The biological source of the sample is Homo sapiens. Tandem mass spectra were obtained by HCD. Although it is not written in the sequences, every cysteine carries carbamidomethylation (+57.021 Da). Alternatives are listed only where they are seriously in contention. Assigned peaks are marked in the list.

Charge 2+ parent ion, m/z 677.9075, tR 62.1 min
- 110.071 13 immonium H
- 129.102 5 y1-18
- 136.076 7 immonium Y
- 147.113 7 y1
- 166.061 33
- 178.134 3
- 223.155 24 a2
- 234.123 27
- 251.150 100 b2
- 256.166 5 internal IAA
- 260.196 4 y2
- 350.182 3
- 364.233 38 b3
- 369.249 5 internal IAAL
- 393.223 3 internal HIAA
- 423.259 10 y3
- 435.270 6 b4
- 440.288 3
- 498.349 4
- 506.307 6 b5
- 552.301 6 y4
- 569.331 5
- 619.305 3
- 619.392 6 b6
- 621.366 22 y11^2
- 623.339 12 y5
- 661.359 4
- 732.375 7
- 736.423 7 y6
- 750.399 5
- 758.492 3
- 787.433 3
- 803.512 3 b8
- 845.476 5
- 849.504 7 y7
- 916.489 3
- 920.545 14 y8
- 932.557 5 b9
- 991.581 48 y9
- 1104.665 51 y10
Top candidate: IHIAALIAEYLK
Probability correct: 0.99
Mods: none | Formula: C65H107N15O16 | Error: -1.2 ppm | Precursor neutral mass: 1353.800 Da | Residues whose order the peaks leave open: none